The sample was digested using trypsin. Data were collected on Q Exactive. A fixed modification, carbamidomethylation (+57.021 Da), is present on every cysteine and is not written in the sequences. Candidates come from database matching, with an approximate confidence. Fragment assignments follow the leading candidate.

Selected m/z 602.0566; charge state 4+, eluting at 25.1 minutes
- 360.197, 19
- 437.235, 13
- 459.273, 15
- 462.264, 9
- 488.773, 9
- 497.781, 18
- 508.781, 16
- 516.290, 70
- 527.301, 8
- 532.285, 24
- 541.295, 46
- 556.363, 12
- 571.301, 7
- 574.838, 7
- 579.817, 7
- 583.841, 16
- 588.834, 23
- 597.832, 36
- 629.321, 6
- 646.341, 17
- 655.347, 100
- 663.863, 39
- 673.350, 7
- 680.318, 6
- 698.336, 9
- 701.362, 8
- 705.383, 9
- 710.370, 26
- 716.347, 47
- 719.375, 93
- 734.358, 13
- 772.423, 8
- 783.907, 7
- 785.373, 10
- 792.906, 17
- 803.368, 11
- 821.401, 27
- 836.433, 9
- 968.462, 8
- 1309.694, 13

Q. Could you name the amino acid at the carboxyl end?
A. Arginine, written R.

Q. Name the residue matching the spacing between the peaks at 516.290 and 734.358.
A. Gap of 218.068 observed, consistent with residue mass 218.069 for tryptophan (W) with dioxidation.

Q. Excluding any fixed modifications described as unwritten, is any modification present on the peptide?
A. Yes, it is modified: dioxidation on W16.

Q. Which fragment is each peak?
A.
b12^2: 655.347
b13^2: 719.375
y5: 516.290
b10^2: 541.295
b11^2: 597.832
y7: 821.401
b13-H2O^2: 710.370
b10-H2O^2: 532.285
b11-H2O^2: 588.834
y3: 360.197
b9^2: 497.781
b12-H2O^2: 646.341
b14^2: 792.906
y4: 459.273
b12^3: 437.235
y6: 734.358
b12: 1309.694
b5: 556.363
y7-H2O: 803.368
b15^2: 836.433
b9-H2O^2: 488.773
b8^2: 462.264
y8: 968.462
b14-H2O^2: 783.907

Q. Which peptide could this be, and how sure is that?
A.
- RLTGKHETASIDQFSW[Dioxidation]GVANR (0.90)

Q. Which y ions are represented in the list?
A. y3, y4, y5, y6, y7 and y8.